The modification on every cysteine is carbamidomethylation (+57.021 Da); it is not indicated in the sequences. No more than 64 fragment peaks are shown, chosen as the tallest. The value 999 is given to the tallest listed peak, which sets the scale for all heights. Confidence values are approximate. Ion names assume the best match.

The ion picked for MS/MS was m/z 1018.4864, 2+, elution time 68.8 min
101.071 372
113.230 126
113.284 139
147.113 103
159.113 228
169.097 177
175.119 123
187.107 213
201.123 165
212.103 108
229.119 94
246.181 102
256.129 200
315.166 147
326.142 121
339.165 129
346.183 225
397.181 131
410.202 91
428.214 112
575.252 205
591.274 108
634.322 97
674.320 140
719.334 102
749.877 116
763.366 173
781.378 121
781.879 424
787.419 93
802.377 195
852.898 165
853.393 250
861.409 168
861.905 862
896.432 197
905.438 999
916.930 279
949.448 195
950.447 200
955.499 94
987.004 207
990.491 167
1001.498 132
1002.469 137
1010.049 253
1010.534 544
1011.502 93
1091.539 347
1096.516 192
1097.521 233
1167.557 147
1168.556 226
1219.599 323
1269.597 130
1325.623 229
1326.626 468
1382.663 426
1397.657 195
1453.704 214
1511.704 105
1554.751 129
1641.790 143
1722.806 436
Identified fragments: y_1 +R 175.119, y_3 +GN 346.183, y_5 +ND 575.252, y_6 +V 674.320, y_7 +Q 802.377, y_8 +F 949.448, y_9 +F 1096.516, y_10 +A 1167.557, y_12 +GT 1325.623, y_16^2 861.409, b_2 +SV 187.107, b_3 +Q 315.166, b_2-H2O 169.097, a_2 159.113, PNNA internal 397.181, Imm-Q 101.071, y_8+i 950.447, y_9+i 1097.521
Call: SVQPNNAGTAFFQVNDGNR (prob. 0.99)
Intensity explained: 26%
Cleavages seen: 11 of 18
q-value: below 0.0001
Protein: Uncharacterized protein (DWX27_13675, A0A3E4KXT1)
Organism: Bacteroides intestinalis
Precursor neutral mass: 2034.958 Da
Order not fixed by the main ion series: S1-V2, P4-A7, G8-T9, N15-D16, G17-N18

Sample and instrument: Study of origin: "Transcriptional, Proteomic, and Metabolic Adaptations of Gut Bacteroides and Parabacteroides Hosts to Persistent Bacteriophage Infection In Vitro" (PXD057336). Proteins were proteolysed with trypsin. Fragment spectra were generated by HCD and measured on Orbitrap Exploris 480.